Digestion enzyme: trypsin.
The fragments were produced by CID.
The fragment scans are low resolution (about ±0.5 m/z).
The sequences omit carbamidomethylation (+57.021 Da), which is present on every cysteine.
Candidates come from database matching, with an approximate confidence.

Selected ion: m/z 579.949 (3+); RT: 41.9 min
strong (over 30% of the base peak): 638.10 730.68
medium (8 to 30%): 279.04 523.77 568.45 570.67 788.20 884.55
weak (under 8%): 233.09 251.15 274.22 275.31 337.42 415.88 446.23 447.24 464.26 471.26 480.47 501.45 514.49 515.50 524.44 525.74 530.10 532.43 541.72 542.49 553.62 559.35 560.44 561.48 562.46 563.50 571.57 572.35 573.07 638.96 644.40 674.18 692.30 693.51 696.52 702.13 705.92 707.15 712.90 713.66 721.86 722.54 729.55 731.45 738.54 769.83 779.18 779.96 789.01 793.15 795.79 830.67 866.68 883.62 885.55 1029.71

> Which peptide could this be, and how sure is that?
YDGQLDSEWEKLVR
Confidence: near certain, 99%
Other candidates: none in contention

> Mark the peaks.
a2 at 251.15; y2 at 274.22; b2 at 279.04; b4 at 464.26; y7++ at 480.47; y8++ at 523.77; y10++ at 638.10; y5 at 644.40; b6 at 692.30; y12++ at 730.68; y13++ at 788.20

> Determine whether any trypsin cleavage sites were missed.
Missed sites: 1, after K11.

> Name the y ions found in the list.
y2, y5, y7, y8, y10, y12 and y13.

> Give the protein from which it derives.
HTH-type transcriptional regulator SinR (sinR, P06533), residues 70 to 83.